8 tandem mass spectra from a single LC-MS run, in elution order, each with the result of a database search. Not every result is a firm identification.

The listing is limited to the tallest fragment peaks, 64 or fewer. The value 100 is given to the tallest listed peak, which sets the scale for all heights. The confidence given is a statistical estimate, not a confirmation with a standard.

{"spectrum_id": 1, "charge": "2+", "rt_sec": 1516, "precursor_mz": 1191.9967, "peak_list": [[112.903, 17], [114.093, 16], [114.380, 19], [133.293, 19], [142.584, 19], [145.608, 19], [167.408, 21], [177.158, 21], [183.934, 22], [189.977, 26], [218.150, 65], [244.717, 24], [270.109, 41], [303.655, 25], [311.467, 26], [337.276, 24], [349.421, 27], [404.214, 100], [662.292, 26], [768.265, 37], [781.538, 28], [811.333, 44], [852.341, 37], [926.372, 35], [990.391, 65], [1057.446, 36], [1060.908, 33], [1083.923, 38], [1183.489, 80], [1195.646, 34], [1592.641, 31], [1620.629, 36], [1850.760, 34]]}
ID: (+26)-NESC(cam)GGHFREEYQTEEGEAK, probability 0.40
Matched peaks: 218.150: y2+, 270.109: b2+, 404.214: y4+, 662.292: y6+, 768.265: b7+, 852.341: b14-H2O++, 990.391: b16++, 1057.446: y18++, 1183.489: y10+, 1592.641: a13+, 1620.629: b13+, 1850.760: b15+

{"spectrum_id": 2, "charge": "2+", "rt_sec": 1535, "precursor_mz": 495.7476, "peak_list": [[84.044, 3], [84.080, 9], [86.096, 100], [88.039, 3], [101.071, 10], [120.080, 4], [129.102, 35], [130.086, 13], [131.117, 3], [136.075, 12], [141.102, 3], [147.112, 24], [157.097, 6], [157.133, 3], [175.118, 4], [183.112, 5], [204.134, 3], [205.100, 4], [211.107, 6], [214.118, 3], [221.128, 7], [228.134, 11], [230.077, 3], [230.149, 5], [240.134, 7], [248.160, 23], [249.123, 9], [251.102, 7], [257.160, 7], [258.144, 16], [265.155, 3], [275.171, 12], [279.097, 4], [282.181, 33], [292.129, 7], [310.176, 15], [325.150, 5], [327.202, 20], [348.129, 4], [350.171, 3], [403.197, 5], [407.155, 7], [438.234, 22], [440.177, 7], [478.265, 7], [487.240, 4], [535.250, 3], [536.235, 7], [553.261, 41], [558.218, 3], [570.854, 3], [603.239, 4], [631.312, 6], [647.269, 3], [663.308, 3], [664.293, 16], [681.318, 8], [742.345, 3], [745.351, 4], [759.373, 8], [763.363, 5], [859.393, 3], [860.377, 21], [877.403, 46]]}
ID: INVQ(-nh3)DYQK, probability 0.60
Matched peaks: 84.044: Q-NH3 immonium, 84.080: K-NH3 immonium, 86.096: L/I immonium, 88.039: D immonium, 101.071: Q immonium, 129.102: y1-H2O+, 130.086: y1-NH3+, 136.075: Y immonium, 147.112: y1+, 211.107: b2-NH3+, 214.118: int(NV), 228.134: b2+, 251.102: int(DY-CO), 257.160: y2-H2O+, 258.144: y2-NH3+, 275.171: y2+, 279.097: int(DY), 292.129: int(YQ), 310.176: b3-NH3+, 325.150: int(NVQ(-nh3)), 327.202: b3+, 407.155: int(DYQ), 438.234: b4+, 440.177: int(NVQ(-nh3)D), 535.250: b5-H2O+, 536.235: b5-NH3+, 553.261: b5+, 647.269: y5-NH3+, 664.293: y5+, 745.351: y6-H2O+, 763.363: y6+, 859.393: y7-H2O+, 860.377: y7-NH3+, 877.403: y7+

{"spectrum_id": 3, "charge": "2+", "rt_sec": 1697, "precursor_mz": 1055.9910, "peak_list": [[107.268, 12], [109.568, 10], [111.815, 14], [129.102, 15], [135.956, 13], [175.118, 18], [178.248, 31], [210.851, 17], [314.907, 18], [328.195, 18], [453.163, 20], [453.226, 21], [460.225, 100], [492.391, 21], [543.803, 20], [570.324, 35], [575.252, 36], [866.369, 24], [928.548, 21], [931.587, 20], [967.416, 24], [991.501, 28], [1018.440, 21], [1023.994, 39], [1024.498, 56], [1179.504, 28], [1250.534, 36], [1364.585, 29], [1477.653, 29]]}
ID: KAQLEINAEM(ox)TYQN(deam)GNNR, probability 0.90
Formula: C86H139N27O33S | Monoisotopic mass: 2109.9749 Da | Explained intensity: 61% | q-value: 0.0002
Matched peaks: 175.118: y1+, 328.195: b3+, 460.225: y4+, 570.324: b5+, 575.252: y5+, 866.369: y7+, 967.416: y8+, 1023.994: parent-CH4SO++, 1024.498: parent-CH4SO++ iso1, 1179.504: y10-CH4SO+, 1250.534: y11-CH4SO+, 1364.585: y12-CH4SO+, 1477.653: y13-CH4SO+

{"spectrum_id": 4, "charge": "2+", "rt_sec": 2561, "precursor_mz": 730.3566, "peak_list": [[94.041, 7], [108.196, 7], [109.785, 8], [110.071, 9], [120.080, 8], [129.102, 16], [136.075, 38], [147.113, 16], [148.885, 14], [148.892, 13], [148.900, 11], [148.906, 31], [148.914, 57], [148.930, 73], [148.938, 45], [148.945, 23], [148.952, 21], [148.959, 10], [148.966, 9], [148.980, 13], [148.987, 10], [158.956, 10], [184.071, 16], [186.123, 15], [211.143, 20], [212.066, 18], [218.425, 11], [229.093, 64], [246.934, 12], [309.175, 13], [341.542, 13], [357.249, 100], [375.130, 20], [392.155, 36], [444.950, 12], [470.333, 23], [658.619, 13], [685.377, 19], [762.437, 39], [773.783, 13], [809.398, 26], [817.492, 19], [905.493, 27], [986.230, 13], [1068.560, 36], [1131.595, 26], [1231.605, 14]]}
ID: NNYYE(me)YEIPLK, probability 0.90
Formula: C69H98N14O21 | Monoisotopic mass: 1458.7031 Da | Explained intensity: 42% | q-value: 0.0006
Matched peaks: 129.102: y1-H2O+, 136.075: Y immonium, 147.113: y1+, 211.143: int(IP), 212.066: b2-NH3+, 229.093: b2+, 357.249: y3+, 375.130: b3-NH3+, 392.155: b3+, 470.333: y4+, 762.437: y6+, 905.493: y7+, 1068.560: y8+

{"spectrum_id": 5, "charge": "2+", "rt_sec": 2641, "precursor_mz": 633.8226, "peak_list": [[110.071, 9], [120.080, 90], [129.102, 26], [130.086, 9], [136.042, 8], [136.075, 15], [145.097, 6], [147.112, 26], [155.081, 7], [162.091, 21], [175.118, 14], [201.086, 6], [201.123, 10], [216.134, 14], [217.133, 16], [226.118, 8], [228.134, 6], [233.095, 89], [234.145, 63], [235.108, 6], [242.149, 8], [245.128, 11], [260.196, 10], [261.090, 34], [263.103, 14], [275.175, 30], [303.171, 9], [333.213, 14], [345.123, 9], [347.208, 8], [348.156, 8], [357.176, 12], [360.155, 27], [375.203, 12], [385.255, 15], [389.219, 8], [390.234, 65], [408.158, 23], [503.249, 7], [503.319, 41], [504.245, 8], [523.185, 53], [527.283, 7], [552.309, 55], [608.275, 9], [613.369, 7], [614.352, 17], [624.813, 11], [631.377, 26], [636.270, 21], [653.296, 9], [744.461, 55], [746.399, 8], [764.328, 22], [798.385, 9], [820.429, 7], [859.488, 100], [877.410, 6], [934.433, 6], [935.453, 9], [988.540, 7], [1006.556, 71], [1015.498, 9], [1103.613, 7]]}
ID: M(diox)PFDLQIGVSK, probability 0.90
Formula: C56H91N13O18S | Monoisotopic mass: 1265.6326 Da | Explained intensity: 80% | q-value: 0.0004
Matched peaks: 120.080: F immonium, 129.102: y1-H2O+, 130.086: y1-NH3+, 136.042: a1+, 147.112: y1+, 216.134: y2-H2O+, 217.133: int(PF-CO), 233.095: a2+, 234.145: y2+, 235.108: int(FD-CO), 242.149: int(LQ), 245.128: int(PF), 261.090: b2+, 263.103: int(FD), 333.213: y3+, 357.176: int(DLQ), 360.155: int(PFD), 390.234: y4+, 408.158: b3+, 503.319: y5+, 504.245: int(FDLQ), 523.185: b4+, 552.309: y10++, 608.275: a5+, 613.369: y6-H2O+, 614.352: y6-NH3+, 624.813: parent-H2O++, 631.377: y6+, 636.270: b5+, 744.461: y7+, 764.328: b6+, 859.488: y8+, 877.410: b7+, 934.433: b8+, 988.540: y9-H2O+, 1006.556: y9+, 1015.498: b9-H2O+, 1103.613: y10+

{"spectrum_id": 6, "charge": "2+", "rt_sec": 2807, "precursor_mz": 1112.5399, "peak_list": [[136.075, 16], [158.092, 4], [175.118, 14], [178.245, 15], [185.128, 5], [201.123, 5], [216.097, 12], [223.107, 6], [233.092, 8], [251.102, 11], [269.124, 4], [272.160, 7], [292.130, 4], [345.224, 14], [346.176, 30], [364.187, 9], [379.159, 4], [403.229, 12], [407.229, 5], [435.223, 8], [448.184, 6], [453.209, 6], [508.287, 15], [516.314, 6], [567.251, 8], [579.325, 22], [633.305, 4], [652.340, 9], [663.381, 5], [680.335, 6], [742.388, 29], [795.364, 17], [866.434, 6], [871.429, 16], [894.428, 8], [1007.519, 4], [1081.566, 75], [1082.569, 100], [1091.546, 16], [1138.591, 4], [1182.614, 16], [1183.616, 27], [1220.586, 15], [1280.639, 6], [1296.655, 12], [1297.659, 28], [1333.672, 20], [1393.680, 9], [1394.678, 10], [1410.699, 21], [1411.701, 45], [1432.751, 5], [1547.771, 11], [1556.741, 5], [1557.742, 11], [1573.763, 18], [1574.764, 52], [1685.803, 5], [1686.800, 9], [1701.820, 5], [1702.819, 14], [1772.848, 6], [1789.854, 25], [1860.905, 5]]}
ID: YSLASQYNNTPIQ(deam)YAYGLR picked at isotope +1, probability 0.90
Formula: C101H147N25O32 | Monoisotopic mass: 2222.0644 Da | Explained intensity: 75%
Matched peaks: 136.075: Y immonium, 158.092: y1-NH3+, 175.118: y1+, 185.128: int(LA), 201.123: int(SL), 216.097: int(SQ), 223.107: a2+, 233.092: b2-H2O+, 251.102: b2+, 272.160: int(SLA), 292.130: int(QY), 345.224: y3+, 346.176: b3-H2O+, 364.187: b3+, 379.159: int(SQY), 407.229: a4+, 435.223: b4+, 508.287: y4+, 579.325: y5+, 742.388: y6+, 795.364: b7-H2O+, 871.429: y7+, 1081.566: y9+, 1082.569: y9+ iso1, 1182.614: y10+, 1183.616: y10+ iso1, 1296.655: y11+, 1297.659: y11+ iso1, 1393.680: y12-NH3+, 1394.678: y12-NH3+ iso1, 1410.699: y12+, 1411.701: y12+ iso1, 1556.741: y13-NH3+, 1557.742: y13-NH3+ iso1, 1573.763: y13+, 1574.764: y13+ iso1, 1701.820: y14+, 1702.819: y14+ iso1

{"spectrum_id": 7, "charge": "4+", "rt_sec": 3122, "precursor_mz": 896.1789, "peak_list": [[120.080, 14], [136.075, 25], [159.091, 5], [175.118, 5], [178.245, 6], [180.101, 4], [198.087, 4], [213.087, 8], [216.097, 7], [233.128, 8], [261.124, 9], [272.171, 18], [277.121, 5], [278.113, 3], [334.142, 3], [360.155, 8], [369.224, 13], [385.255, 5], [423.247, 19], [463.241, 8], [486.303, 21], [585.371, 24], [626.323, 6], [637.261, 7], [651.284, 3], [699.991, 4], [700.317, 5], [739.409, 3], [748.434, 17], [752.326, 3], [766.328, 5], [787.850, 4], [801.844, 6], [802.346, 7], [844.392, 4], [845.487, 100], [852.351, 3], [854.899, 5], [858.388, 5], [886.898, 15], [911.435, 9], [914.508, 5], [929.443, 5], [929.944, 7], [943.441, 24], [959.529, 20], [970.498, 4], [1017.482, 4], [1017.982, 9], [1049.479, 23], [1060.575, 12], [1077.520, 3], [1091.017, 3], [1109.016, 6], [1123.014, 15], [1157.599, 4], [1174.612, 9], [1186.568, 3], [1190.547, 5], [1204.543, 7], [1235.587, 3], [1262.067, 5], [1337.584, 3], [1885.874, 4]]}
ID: LM(diox)GM(ox)GIFC(cam)HELGHALGLPDFYNTNPYVTLPR, probability 0.85
Formula: C161H241N41O46S3 | Monoisotopic mass: 3580.6942 Da | Explained intensity: 77% | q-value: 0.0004
Matched peaks: 120.080: F immonium, 136.075: Y immonium, 175.118: y1+, 198.087: int(NT-H2O), 213.087: int(PD), 216.097: int(NT), 233.128: int(PY-CO), 261.124: int(PY), 272.171: y2+, 277.121: b2+, 278.113: int(YN), 334.142: b3+, 360.155: int(PDF), 385.255: y3+, 423.247: y7++, 486.303: y4+, 585.371: y5+, 637.261: int(PDFYN), 651.284: b6+, 699.991: b19+++, 748.434: y6+, 766.328: b13++, 801.844: b14++, 802.346: b14++ iso1, 845.487: y7+, 858.388: b15++, 886.898: b16++, 943.441: b17++, 959.529: y8+, 1049.479: b19++, 1060.575: y9+, 1123.014: b20++, 1157.599: y10-NH3+, 1174.612: y10+, 1204.543: b21++, 1885.874: b17+

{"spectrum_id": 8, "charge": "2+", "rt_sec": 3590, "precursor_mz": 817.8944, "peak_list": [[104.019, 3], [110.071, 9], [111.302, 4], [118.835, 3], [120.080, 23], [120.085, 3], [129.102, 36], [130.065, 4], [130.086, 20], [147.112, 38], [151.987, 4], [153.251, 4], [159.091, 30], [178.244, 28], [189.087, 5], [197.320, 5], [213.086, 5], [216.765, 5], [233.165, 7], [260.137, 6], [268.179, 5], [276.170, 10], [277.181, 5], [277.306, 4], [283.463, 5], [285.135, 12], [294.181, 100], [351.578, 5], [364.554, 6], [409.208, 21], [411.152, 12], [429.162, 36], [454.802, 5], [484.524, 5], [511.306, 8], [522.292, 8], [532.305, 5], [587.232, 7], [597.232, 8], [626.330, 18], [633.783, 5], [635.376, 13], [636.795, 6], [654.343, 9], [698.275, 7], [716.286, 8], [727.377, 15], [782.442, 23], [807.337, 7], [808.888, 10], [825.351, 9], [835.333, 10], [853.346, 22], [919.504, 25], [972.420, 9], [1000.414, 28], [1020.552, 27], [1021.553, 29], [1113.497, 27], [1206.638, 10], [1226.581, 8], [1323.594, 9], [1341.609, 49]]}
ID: (pyro)-ETDTWTHFLLDFK, probability 0.75
Matched peaks: 110.071: H immonium, 120.080: F immonium, 129.102: y1-H2O+, 130.086: y1-NH3+, 147.112: y1+, 159.091: W immonium, 213.086: b2+, 276.170: y2-H2O+, 285.135: int(HF), 294.181: y2+, 409.208: y3+, 411.152: b4-H2O+, 429.162: b4+, 511.306: int(HFLL), 522.292: y4+, 597.232: b5-H2O+, 635.376: y5+, 654.343: y10++, 698.275: b6-H2O+, 716.286: b6+, 782.442: y6+, 808.888: parent-H2O++, 825.351: a7+, 835.333: b7-H2O+, 853.346: b7+, 919.504: y7+, 972.420: a8+, 1000.414: b8+, 1020.552: y8+, 1021.553: y8+ iso1, 1113.497: b9+, 1206.638: y9+, 1226.581: b10+, 1323.594: b11-H2O+, 1341.609: b11+

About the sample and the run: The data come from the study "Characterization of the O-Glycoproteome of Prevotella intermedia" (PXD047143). The specimen is from Prevotella intermedia ATCC 25611 = DSM 20706. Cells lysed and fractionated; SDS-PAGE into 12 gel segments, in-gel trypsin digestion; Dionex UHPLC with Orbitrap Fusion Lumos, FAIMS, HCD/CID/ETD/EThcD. Sample details: strain: ATCC 25611. Proteins were subjected to digestion with trypsin. The experiment used Orbitrap Fusion Lumos as its mass spectrometer.